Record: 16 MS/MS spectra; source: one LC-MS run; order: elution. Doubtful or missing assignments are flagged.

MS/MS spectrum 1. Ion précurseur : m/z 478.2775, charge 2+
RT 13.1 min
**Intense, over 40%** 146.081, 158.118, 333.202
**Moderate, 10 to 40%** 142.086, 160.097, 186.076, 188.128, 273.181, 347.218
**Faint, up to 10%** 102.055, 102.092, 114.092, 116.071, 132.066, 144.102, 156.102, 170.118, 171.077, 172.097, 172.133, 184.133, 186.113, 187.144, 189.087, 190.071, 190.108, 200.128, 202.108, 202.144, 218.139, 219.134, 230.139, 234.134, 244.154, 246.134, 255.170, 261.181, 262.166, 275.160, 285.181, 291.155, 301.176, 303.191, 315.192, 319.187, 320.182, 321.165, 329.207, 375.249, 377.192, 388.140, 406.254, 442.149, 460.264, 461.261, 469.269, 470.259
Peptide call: no confident match
Precursor neutral mass: 954.540 Da

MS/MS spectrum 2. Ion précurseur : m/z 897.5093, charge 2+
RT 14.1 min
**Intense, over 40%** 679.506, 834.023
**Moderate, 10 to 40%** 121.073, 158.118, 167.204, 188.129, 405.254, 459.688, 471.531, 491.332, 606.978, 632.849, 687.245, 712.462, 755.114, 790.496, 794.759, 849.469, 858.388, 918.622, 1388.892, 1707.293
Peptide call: none found
Precursor neutral mass: 1793.004 Da

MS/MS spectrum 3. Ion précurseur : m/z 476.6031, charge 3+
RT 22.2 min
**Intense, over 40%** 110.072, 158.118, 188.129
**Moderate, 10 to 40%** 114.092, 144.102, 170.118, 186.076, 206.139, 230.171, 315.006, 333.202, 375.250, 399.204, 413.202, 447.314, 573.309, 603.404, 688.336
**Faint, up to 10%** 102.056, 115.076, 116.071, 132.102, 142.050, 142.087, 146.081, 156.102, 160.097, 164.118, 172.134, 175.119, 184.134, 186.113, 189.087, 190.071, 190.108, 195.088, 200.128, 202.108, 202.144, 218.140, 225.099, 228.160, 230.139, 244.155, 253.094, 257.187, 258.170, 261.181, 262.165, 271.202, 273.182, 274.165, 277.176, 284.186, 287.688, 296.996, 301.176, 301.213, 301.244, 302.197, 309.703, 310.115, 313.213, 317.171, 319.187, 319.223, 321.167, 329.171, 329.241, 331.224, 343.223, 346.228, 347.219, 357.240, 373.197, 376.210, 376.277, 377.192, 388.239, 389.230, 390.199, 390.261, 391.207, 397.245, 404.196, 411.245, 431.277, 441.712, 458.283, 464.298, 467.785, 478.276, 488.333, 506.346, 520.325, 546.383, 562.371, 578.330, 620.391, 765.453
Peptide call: unassigned
Precursor neutral mass: 1426.787 Da

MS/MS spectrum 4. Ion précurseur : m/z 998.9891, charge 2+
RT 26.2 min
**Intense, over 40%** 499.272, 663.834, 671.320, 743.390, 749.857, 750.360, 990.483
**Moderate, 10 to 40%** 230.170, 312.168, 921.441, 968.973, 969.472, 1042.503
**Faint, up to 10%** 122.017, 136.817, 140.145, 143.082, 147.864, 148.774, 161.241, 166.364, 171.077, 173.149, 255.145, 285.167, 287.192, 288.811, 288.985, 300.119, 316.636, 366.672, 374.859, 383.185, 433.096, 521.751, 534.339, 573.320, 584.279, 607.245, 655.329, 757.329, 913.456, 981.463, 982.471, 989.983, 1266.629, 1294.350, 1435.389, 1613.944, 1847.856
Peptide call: none found
Precursor neutral mass: 1995.964 Da

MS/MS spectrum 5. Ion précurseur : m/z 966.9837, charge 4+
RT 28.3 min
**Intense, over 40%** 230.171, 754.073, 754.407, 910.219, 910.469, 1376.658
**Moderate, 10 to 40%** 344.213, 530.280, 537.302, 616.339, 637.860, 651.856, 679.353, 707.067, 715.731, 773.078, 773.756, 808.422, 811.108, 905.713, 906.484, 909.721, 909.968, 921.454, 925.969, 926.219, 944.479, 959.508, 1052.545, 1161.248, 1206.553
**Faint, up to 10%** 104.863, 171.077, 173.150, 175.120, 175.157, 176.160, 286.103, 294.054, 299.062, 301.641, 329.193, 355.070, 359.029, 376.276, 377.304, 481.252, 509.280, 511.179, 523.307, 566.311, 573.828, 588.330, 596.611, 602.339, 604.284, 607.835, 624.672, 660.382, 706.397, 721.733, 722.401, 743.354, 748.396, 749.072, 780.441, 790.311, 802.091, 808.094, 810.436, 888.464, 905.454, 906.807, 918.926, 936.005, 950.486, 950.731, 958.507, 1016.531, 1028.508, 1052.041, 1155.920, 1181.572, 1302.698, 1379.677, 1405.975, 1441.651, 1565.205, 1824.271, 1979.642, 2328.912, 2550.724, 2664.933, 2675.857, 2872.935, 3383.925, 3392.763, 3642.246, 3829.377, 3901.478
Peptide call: unknown
Precursor neutral mass: 3863.906 Da

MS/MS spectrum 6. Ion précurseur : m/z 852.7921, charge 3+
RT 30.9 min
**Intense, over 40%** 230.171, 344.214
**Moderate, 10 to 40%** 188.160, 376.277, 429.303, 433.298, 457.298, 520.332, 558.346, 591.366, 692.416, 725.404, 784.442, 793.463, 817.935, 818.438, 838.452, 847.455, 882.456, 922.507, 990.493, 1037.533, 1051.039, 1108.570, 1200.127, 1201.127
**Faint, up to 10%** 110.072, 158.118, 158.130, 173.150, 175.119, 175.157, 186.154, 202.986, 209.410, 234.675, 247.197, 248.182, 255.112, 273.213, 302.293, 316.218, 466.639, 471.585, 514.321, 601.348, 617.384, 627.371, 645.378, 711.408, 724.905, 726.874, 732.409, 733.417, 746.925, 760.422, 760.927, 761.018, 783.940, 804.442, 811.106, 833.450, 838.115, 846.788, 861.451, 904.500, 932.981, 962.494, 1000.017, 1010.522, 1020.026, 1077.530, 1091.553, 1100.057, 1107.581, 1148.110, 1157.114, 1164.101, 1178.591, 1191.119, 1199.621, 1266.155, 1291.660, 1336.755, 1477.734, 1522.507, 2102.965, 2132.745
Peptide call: (+229.16)-NLTSSEETK(+229.16)ADETTASGK(+229.16), 0.99
Elemental formula: C98[13C]12H185N24[15N]3O41 | Calculated monoisotopic mass: 2555.3535 Da | Cleavages seen: 17 of 17 | Taxon: Mus musculus | Precursor neutral mass: 2555.354 Da
Annotation:
intact tag: 230.171
a(1): 316.218
b(1): 344.214
y(1): 376.277
a(2): 429.303
y(2): 433.298
b(2): 457.298
y(3): 520.332
b(3): 558.346
y(4): 591.366
a(4): 617.384
b(4)-H2O: 627.371
b(4): 645.378
y(5): 692.416
b(9)++: 724.905
b(9)++ isotope: 725.404
b(5): 732.409
y(10)++: 733.417
b(10)++: 760.422
y(11)++: 783.940
y(6): 793.463
b(11)++: 817.935
b(11)++ isotope: 818.438
prec-H2O+++: 846.788
b(6): 861.451
b(12)++: 882.456
y(7)-H2O: 904.500
y(7): 922.507
b(13)++: 932.981
b(7): 990.493
y(15)++: 1000.017
y(8): 1037.533
b(8): 1091.553
y(9): 1108.570

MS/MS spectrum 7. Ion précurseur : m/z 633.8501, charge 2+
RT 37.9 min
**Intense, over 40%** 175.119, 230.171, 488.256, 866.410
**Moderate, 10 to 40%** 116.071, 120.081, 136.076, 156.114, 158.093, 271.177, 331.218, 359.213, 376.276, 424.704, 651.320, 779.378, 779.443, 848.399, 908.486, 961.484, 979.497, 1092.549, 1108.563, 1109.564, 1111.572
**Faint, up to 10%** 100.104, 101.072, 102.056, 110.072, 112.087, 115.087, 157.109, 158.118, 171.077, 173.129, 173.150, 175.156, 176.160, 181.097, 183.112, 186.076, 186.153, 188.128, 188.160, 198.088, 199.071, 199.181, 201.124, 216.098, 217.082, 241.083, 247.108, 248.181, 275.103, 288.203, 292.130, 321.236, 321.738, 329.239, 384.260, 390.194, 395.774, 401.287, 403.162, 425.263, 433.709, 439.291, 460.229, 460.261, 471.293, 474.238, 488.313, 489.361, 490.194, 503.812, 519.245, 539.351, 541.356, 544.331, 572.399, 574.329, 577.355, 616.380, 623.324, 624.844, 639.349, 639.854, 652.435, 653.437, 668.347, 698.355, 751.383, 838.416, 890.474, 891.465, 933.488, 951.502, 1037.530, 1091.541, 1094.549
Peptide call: (+229.16)-EEYQSLIR, 0.99
Elemental formula: C53[13C]4H92N13[15N]O18 | Calculated monoisotopic mass: 1265.6819 Da | Cleavages seen: 7 of 7 | Taxon: Mus musculus | Precursor neutral mass: 1265.686 Da
Annotation:
Q immonium: 101.072
E immonium: 102.056
R-NH3 immonium: 112.087
Y immonium: 136.076
y(1)-H2O: 157.109
y(1)-NH3: 158.093
int SL-CO: 173.129
y(1): 175.119
int SL-H2O: 183.112
int QS-H2O: 198.088
int SL: 201.124
int QS: 216.098
intact tag: 230.171
y(2)-NH3: 271.177
y(2): 288.203
int YQ: 292.130
a(1): 331.218
b(1): 359.213
y(3)-NH3: 384.260
y(3): 401.287
a(2): 460.261
y(4)-NH3: 471.293
b(2): 488.256
y(5): 616.380
a(3): 623.324
prec-H2O++: 624.844
b(3): 651.320
a(4): 751.383
b(4): 779.378
y(6): 779.443
a(5): 838.416
b(5)-H2O: 848.399
b(5): 866.410
y(7)-H2O: 890.474
y(7)-NH3: 891.465
y(7): 908.486
a(6): 951.502
b(6)-H2O: 961.484
b(6): 979.497

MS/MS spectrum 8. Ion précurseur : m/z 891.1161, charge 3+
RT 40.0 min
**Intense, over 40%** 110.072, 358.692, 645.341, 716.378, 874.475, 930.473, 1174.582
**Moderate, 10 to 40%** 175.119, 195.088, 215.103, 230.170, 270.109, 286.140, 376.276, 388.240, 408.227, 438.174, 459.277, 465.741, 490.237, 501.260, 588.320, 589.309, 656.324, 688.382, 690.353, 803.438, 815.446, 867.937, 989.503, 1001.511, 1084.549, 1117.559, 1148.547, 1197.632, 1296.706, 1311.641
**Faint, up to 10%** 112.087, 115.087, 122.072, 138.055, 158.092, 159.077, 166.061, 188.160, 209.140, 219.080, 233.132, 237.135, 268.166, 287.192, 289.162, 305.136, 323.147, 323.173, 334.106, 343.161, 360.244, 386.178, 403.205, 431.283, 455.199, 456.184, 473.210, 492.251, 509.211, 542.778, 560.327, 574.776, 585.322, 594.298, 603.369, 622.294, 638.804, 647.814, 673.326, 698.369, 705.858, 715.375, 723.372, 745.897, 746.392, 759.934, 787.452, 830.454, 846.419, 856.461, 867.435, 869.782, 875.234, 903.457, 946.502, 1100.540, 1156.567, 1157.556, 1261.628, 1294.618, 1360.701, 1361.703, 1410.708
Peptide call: (+229.16)-GTAEGAVDAM(+15.99)LVHGQDAITVSNGGR, 0.99
Elemental formula: C107[13C]4H184N33[15N]O40S | Calculated monoisotopic mass: 2670.3234 Da | Cleavages seen: 23 of 24 | Taxon: Mus musculus | Precursor neutral mass: 2670.326 Da
Annotation:
H immonium: 110.072
R-NH3 immonium: 112.087
y(1)-NH3: 158.092
y(1): 175.119
int HG: 195.088
int VH-CO: 209.140
int VD: 215.103
int AM(+15.99): 219.080
intact tag: 230.170
int VH: 237.135
int AVD: 286.140
b(1): 287.192
y(3): 289.162
int HGQ: 323.147
int DAM(+15.99): 334.106
int GAVD: 343.161
a(2): 360.244
y(4)-NH3: 386.178
b(2): 388.240
y(4): 403.205
a(3): 431.283
int HGQD: 438.174
b(3): 459.277
y(5)-NH3: 473.210
y(5): 490.237
a(4): 560.327
b(4): 588.320
y(6): 589.309
b(5): 645.341
y(13)-NH3++: 647.814
y(13)++: 656.324
y(7)-NH3: 673.326
a(6): 688.382
y(7): 690.353
b(6)-H2O: 698.369
y(14)++: 705.858
b(6): 716.378
a(7): 787.452
y(8): 803.438
b(7): 815.446
y(9)-H2O: 856.461
prec-CH4SO+++: 869.782
y(9): 874.475
b(8): 930.473
y(10): 989.503
b(9): 1001.511
b(10)-CH4SO: 1084.549
y(11)-NH3: 1100.540
y(11): 1117.559
b(10): 1148.547
y(12)-H2O: 1156.567
y(12)-NH3: 1157.556
y(12): 1174.582
b(11)-CH4SO: 1197.632
b(11): 1261.628
y(13)-NH3: 1294.618
b(12)-CH4SO: 1296.706
y(13): 1311.641
b(12): 1360.701
b(12) isotope: 1361.703
y(14): 1410.708

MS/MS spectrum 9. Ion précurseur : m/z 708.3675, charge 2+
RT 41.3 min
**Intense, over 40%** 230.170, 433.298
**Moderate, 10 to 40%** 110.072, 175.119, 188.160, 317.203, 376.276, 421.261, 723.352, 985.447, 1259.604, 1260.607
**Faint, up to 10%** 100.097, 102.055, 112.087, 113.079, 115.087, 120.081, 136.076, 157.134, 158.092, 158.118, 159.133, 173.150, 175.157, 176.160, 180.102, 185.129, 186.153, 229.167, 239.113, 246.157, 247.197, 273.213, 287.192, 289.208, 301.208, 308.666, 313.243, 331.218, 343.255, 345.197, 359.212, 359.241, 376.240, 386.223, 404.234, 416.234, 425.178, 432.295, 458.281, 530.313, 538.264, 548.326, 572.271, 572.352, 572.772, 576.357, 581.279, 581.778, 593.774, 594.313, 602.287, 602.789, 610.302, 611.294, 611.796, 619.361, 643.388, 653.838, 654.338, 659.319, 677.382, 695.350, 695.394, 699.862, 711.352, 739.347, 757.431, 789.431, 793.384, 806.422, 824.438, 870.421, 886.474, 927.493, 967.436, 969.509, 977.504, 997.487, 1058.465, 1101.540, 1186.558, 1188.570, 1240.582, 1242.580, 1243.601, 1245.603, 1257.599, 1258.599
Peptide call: unassigned
Precursor neutral mass: 1414.720 Da

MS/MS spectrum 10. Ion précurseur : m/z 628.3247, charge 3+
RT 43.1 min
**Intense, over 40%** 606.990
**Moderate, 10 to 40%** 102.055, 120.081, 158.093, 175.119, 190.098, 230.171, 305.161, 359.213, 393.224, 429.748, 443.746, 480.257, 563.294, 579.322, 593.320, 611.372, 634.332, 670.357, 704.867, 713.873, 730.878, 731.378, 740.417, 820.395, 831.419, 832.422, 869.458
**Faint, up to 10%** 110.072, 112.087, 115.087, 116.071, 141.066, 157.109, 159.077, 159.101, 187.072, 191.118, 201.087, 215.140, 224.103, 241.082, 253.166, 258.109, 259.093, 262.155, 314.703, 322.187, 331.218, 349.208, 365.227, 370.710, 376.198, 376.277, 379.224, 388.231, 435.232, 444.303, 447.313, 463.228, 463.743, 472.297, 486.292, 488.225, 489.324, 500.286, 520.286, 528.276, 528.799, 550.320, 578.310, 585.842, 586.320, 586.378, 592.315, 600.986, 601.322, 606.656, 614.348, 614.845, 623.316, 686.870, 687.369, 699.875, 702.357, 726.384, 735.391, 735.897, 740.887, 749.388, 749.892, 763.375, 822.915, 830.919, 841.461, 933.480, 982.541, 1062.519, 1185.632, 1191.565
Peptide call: (+229.16)-ELREELGEAM(+15.99)SAFR, 0.99
Elemental formula: C77[13C]4H132N21[15N]O27S | Calculated monoisotopic mass: 1881.9458 Da | Cleavages seen: 12 of 13 | Taxon: Mus musculus | Precursor neutral mass: 1881.952 Da
Annotation:
E immonium: 102.055
R-NH3 immonium: 112.087
F immonium: 120.081
y(1)-H2O: 157.109
y(1)-NH3: 158.093
y(1): 175.119
intact tag: 230.171
int GEA: 258.109
y(2)-NH3: 305.161
b(3)++: 314.703
y(2): 322.187
a(1): 331.218
b(1): 359.213
b(4)-NH3++: 370.710
y(3)-NH3: 376.198
b(4)++: 379.224
y(3): 393.224
b(5)-NH3++: 435.232
b(5)++: 443.746
a(2): 444.303
y(4)-NH3: 463.228
b(2): 472.297
y(4): 480.257
b(6)++: 500.286
b(7)-NH3++: 520.286
int LREE: 528.276
b(7)++: 528.799
y(5)-CH4SO: 563.294
b(8)++: 593.320
prec-CH4SO+++: 606.990
b(3)-NH3: 611.372
y(6)-CH4SO: 634.332
b(10)++: 702.357
b(4)-NH3: 740.417
y(7)-CH4SO: 763.375
y(8)-CH4SO: 820.395
b(5)-NH3: 869.458
y(9)-CH4SO: 933.480
b(6)-NH3: 982.541
y(10)-CH4SO: 1062.519
b(8): 1185.632
y(11)-CH4SO: 1191.565

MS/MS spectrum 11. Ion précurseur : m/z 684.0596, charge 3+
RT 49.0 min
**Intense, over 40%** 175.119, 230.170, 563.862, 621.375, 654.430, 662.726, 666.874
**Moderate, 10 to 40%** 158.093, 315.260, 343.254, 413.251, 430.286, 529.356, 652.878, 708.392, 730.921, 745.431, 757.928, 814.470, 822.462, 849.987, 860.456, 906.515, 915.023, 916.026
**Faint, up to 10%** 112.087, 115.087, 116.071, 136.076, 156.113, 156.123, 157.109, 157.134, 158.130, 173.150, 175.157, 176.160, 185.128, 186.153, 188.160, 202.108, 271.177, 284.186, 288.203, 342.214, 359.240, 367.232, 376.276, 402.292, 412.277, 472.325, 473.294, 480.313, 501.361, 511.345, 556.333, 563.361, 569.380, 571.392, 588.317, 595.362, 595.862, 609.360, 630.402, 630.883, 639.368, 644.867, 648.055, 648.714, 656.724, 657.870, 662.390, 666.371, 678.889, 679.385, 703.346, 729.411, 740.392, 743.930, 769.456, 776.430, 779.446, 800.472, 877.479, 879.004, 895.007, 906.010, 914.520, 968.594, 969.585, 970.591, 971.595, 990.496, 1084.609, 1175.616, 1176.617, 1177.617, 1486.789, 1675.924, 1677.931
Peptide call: (+229.16)-LSVTDDK(+229.16)DM(+15.99)VLALR, 0.99
Elemental formula: C83[13C]8H158N20[15N]2O28S | Calculated monoisotopic mass: 2049.1546 Da | Cleavages seen: 13 of 13 | Taxon: Mus musculus | Precursor neutral mass: 2049.157 Da
Annotation:
R-NH3 immonium: 112.087
y(1)-H2O: 157.109
y(1)-NH3: 158.093
y(1): 175.119
intact tag: 230.170
y(2)-NH3: 271.177
y(2): 288.203
a(1): 315.260
y(3)-NH3: 342.214
b(1): 343.254
y(3): 359.240
a(2): 402.292
b(2)-H2O: 412.277
b(2): 430.286
y(4): 472.325
a(3): 501.361
b(3)-H2O: 511.345
b(3): 529.356
y(8)-CH4SO++: 563.862
y(5): 571.392
int DDK(+229.16): 588.317
y(8)++: 595.862
b(7)++: 609.360
b(4): 630.402
y(9)-NH3++: 644.867
y(6)-CH4SO: 654.430
b(8)-H2O++: 657.870
prec-CH4SO+++: 662.726
b(8)++: 666.874
int DDK(+229.16)D: 703.346
b(9)++: 740.392
b(5): 745.431
y(7)-CH4SO: 769.456
b(6): 860.456

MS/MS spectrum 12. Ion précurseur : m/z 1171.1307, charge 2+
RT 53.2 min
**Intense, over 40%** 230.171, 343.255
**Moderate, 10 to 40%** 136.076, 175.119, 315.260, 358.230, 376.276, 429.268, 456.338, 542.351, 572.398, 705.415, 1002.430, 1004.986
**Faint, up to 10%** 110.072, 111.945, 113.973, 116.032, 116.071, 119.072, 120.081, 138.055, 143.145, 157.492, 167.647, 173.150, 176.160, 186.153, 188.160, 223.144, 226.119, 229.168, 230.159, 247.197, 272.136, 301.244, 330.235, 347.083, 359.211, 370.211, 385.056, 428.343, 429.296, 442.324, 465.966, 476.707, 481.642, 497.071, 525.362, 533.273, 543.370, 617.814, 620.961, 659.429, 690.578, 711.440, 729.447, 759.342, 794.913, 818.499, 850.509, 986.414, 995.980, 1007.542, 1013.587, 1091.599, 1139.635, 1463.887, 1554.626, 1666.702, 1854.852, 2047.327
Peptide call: (+229.16)-QALYLM(+15.99)FDTPQESPVK(+229.16), 0.90
Elemental formula: C101[13C]8H171N21[15N]2O31S | Calculated monoisotopic mass: 2340.2441 Da | Cleavages seen: 9 of 15 | Taxon: Mus musculus | Precursor neutral mass: 2340.247 Da
Annotation:
F immonium: 120.081
Y immonium: 136.076
intact tag: 230.171
a(1): 330.235
b(1): 358.230
y(1): 376.276
b(2): 429.268
b(3): 542.351
y(3): 572.398
y(4): 659.429
b(4): 705.415
b(5): 818.499
y(7): 1013.587

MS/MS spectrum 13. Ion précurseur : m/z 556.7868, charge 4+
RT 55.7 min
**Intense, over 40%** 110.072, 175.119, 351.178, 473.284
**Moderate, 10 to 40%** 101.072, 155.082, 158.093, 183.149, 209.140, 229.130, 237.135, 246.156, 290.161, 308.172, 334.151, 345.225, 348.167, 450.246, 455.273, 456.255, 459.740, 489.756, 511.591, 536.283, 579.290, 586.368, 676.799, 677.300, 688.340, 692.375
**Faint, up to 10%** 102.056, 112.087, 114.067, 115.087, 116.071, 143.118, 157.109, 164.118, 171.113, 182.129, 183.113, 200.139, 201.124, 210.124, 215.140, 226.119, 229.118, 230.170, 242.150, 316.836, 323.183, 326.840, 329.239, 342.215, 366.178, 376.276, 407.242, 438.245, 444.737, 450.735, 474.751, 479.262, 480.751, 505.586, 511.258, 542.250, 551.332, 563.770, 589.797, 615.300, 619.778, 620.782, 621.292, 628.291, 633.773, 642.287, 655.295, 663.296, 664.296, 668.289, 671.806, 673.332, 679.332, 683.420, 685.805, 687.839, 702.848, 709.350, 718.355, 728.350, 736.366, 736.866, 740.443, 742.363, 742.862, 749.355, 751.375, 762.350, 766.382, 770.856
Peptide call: no reliable match
Precursor neutral mass: 2223.118 Da

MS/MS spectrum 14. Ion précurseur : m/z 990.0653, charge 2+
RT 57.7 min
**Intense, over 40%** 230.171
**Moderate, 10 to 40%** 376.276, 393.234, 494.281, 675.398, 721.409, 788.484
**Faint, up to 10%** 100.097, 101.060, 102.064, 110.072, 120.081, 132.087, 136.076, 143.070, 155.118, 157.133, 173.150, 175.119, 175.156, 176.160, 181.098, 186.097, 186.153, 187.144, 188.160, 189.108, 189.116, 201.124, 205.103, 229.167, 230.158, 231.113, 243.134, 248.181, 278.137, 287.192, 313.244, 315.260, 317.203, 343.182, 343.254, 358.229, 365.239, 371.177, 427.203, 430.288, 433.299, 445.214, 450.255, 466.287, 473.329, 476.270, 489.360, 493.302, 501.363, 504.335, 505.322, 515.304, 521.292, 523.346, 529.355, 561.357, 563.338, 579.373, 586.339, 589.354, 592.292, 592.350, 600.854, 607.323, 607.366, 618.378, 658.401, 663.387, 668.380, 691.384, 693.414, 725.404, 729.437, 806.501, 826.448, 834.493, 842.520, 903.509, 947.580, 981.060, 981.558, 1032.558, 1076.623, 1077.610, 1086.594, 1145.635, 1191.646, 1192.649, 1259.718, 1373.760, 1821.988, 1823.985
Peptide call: (+229.16)-YTLNILEDIGGGQK(+229.16), 0.99
Elemental formula: C83[13C]8H149N19[15N]2O27 | Calculated monoisotopic mass: 1978.1141 Da | Cleavages seen: 13 of 13 | Taxon: Mus musculus | Precursor neutral mass: 1978.116 Da
Annotation:
Y immonium: 136.076
intact tag: 230.171
int LE: 243.134
a(1): 365.239
y(1): 376.276
b(1): 393.234
a(2): 466.287
b(2)-H2O: 476.270
b(2): 494.281
y(2): 504.335
y(3): 561.357
a(3): 579.373
b(3)-H2O: 589.354
b(3): 607.366
y(4): 618.378
y(5): 675.398
a(4): 693.414
b(4): 721.409
y(6): 788.484
a(5): 806.501
b(5): 834.493
y(7): 903.509
b(6): 947.580
prec-H2O++: 981.060
prec-NH3++: 981.558
y(8): 1032.558
b(7): 1076.623
y(9): 1145.635
b(8): 1191.646
b(8) isotope: 1192.649

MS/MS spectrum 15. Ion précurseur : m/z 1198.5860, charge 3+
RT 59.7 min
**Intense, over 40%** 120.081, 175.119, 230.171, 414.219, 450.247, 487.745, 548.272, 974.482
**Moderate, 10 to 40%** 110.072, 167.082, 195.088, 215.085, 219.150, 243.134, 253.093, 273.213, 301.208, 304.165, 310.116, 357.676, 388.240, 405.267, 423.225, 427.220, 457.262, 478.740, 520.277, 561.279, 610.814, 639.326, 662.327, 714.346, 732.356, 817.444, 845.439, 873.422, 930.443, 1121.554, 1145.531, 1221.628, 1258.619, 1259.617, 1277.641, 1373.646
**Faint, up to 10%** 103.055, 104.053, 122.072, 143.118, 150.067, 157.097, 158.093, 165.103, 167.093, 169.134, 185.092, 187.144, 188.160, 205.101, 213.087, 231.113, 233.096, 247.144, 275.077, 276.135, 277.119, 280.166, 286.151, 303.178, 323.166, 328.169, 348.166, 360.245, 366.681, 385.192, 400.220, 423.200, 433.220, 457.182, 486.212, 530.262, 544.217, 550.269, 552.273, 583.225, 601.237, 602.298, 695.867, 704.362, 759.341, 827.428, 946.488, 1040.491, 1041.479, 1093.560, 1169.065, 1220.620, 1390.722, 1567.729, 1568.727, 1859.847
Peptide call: (+229.16)-ASC(+57.02)PSLEFVGLMTIGSFGHDLSQGPNPDFQR, 0.99
Elemental formula: C155[13C]4H242N41[15N]O49S2 | Calculated monoisotopic mass: 3592.7282 Da | Cleavages seen: 20 of 30 | Taxon: Mus musculus | Precursor neutral mass: 3592.736 Da
Annotation:
M immonium: 104.053
H immonium: 110.072
F immonium: 120.081
int VG: 157.097
y(1)-NH3: 158.093
int PS-H2O: 167.082
int GH-CO: 167.093
y(1): 175.119
int PS: 185.092
int GH: 195.088
int MT-CO: 205.101
int PD: 213.087
int MT-H2O: 215.085
int FV-CO: 219.150
intact tag: 230.171
int MT: 233.096
int LE: 243.134
int FV: 247.144
int HD: 253.093
a(1): 273.213
int FQ: 276.135
int EF: 277.119
y(2)-NH3: 286.151
b(1): 301.208
y(2): 303.178
int FVG: 304.165
int GHD: 310.116
a(2): 360.245
b(2): 388.240
int GHDL: 423.200
int PSLE: 427.220
y(3)-NH3: 433.220
y(3): 450.247
int FGHD: 457.182
a(3): 520.277
b(3)-H2O: 530.262
b(3): 548.272
y(5): 662.327
a(5): 704.362
b(5)-H2O: 714.346
b(5): 732.356
y(6)-NH3: 759.341
a(6): 817.444
b(6)-H2O: 827.428
b(6): 845.439
y(7): 873.422
y(8): 930.443
a(7): 946.488
b(7): 974.482
y(9)-H2O: 1040.491
y(9)-NH3: 1041.479
a(8): 1093.560
b(8): 1121.554
y(10): 1145.531
b(9): 1220.620
b(9) isotope: 1221.628
y(11): 1258.619
y(11) isotope: 1259.617
b(10): 1277.641
y(12): 1373.646
b(11): 1390.722
y(14): 1567.729
y(14) isotope: 1568.727

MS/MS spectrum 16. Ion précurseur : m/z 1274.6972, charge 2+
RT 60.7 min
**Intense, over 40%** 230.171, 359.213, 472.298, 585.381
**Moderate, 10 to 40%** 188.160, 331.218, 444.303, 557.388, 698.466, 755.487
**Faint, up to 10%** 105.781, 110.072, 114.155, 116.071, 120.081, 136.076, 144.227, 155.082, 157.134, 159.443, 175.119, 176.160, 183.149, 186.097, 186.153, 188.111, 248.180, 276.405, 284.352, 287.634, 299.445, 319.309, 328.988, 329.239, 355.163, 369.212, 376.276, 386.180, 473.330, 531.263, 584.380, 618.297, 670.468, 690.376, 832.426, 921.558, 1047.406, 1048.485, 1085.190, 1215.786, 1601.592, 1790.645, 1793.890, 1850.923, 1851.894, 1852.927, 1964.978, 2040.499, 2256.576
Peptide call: (+229.16)-ELLLGPSIAYTVTELTSQNNR, 0.90
Elemental formula: C109[13C]4H187N28[15N]O37 | Calculated monoisotopic mass: 2547.3747 Da | Cleavages seen: 9 of 20 | Taxon: Mus musculus | Precursor neutral mass: 2547.380 Da
Annotation:
Y immonium: 136.076
int GP: 155.082
y(1): 175.119
intact tag: 230.171
a(1): 331.218
b(1): 359.213
int PSIA: 369.212
y(3)-NH3: 386.180
a(2): 444.303
b(2): 472.298
y(4): 531.263
a(3): 557.388
b(3): 585.381
y(5): 618.297
a(4): 670.468
b(4): 698.466
b(5): 755.487
y(7): 832.426
b(7)-H2O: 921.558
y(16): 1793.890
y(17): 1850.923

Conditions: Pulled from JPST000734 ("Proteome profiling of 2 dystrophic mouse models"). The sample was sourced from Mus musculus. Sample details: strain: C57BL/6 background; material: tibialis anterior muscle; health: mixed: healthy and Duchenne muscular dystrophy models; time: 16 weeks of age; multiplexed genotypes: wild type, mdx, mdx52 (3 mice each); fraction: IEF fraction 44. Proteins were cut into peptides with trypsin. The instrument in this experiment was Q Exactive; ions were fragmented by HCD.